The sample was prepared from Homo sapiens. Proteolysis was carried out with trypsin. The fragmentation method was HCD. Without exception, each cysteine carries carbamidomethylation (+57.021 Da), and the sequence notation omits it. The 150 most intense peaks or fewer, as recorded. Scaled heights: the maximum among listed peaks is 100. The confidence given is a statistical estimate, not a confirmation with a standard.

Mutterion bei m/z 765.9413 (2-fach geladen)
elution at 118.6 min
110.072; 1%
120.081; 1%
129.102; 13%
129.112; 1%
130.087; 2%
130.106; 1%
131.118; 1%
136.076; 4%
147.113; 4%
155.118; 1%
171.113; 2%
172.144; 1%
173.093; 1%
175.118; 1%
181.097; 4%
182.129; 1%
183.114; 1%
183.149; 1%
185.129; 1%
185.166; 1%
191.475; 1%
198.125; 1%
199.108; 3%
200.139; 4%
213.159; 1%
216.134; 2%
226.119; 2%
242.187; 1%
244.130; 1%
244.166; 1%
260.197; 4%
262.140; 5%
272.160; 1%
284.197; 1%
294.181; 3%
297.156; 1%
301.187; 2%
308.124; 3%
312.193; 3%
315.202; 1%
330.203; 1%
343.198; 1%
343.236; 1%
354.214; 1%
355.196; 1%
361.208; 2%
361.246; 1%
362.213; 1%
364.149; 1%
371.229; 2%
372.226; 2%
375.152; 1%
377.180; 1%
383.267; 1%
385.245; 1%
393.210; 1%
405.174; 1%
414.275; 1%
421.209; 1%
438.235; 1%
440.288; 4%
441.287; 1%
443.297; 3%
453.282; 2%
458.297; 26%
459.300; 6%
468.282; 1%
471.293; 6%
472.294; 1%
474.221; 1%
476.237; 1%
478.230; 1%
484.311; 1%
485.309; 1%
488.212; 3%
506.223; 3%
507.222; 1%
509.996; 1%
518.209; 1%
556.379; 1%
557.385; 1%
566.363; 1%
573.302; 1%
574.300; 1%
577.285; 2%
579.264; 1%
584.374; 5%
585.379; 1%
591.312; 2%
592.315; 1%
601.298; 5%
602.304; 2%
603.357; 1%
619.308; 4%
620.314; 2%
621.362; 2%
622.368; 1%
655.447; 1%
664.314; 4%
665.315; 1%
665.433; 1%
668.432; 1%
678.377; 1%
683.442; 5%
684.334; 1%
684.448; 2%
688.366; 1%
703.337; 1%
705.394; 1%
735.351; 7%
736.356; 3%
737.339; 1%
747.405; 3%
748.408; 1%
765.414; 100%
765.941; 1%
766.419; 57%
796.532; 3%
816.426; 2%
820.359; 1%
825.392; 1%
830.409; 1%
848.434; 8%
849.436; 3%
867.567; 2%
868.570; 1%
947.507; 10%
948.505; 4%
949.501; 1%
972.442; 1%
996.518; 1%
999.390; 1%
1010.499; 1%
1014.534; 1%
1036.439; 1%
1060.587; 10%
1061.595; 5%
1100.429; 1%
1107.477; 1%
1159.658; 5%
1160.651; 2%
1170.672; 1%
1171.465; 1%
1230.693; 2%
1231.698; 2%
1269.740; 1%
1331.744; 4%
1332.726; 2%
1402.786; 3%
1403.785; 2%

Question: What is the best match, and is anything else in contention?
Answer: KATAVLVIASTDVDK
Confidence: very high

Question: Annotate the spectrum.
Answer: [(129.102, "y1-18"), (130.087, "y1-17"), (130.106, "y1-18 M+1"), (147.113, "y1"), (171.113, "internal AV"), (172.144, "a2"), (173.093, "internal AT"), (182.129, "b2-18"), (183.114, "b2-17"), (185.129, "internal IA"), (185.166, "internal VL-28"), (200.139, "b2"), (213.159, "internal VL"), (244.130, "y2-18"), (262.140, "y2"), (272.160, "internal TAV"), (284.197, "internal AVL"), (301.187, "b3"), (343.198, "y3-18"), (354.214, "b4-18"), (355.196, "b4-17"), (361.208, "y3"), (362.213, "y3 M+1"), (371.229, "internal VIAS"), (372.226, "b4"), (375.152, "internal ASTD"), (383.267, "internal AVLV"), (385.245, "internal TAVL"), (443.297, "a5"), (453.282, "b5-18"), (471.293, "b5"), (472.294, "b5 M+1"), (476.237, "y4"), (556.379, "a6"), (557.385, "a6 M+1"), (566.363, "b6-18"), (577.285, "y5"), (584.374, "b6"), (585.379, "b6 M+1"), (655.447, "a7"), (664.314, "y6"), (665.315, "y6 M+1"), (665.433, "b7-18"), (683.442, "b7"), (684.448, "b7 M+1"), (735.351, "y7"), (736.356, "y7 M+1"), (765.941, "p^2"), (796.532, "b8"), (848.434, "y8"), (849.436, "y8 M+1"), (867.567, "b9"), (868.570, "b9 M+1"), (947.507, "y9"), (948.505, "y9 M+1"), (949.501, "y9 M+2"), (1060.587, "y10"), (1061.595, "y10 M+1"), (1159.658, "y11"), (1170.672, "b12"), (1230.693, "y12"), (1231.698, "y12 M+1"), (1269.740, "b13"), (1331.744, "y13"), (1402.786, "y14"), (1403.785, "y14 M+1")]